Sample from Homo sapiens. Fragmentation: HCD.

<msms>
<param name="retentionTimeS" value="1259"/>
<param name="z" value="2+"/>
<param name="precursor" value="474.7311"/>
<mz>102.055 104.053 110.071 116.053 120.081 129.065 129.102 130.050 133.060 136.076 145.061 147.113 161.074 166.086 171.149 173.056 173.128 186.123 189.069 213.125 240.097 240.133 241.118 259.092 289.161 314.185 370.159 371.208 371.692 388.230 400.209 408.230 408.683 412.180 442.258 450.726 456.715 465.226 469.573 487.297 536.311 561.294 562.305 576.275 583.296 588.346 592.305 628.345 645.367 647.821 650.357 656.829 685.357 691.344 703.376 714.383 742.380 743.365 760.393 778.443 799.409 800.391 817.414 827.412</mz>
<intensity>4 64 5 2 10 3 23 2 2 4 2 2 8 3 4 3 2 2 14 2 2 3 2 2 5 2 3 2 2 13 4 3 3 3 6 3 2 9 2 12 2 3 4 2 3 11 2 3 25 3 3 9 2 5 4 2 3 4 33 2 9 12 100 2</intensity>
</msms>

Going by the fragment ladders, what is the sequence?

The precursor at m/z 474.7311 with charge 2+ has a neutral mass of 947.448 Da.

y ions read from the C-terminal end; the starting point is water plus a proton (19.018):
y1 133.060: +114.042 = N
y2 289.161: +156.101 = R
y3 388.230: +99.069 = V
y4 487.297: +99.067 = V
y5 588.346: +101.049 = T
y6 645.367: +57.021 = G
y7 760.393: +115.026 = tentatively D
y8 817.414: +57.021 = G
From the last y ion to the intact peptide (MH+): 131.04 = M

Putting the steps together: MG[gap 115.026]GTVVRN. This is not a full sequence.

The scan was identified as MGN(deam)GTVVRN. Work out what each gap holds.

N(deam) weighs 115.027, for the gap of 115.026.
Total: 947.449 Da calculated, 947.448 Da from the precursor.

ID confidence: 0.99
Explained peaks: 133.060 [y1], 289.161 [y2], 388.230 [y3], 487.297 [y4], 588.346 [y5], 645.367 [y6], 760.393 [y7], 817.414 [y8], 189.069 [b2], 628.345 [y6-NH3], 314.185 [y6-H2O^2], 742.380 [y7-H2O], 743.365 [y7-NH3], 371.692 [y7-H2O^2], 799.409 [y8-H2O], 800.391 [y8-NH3], 400.209 [y8-H2O^2], 161.074 [a2], 145.061 [int. GN(deam)-CO], 173.056 [int. GN(deam)], 104.053 [Imm-M]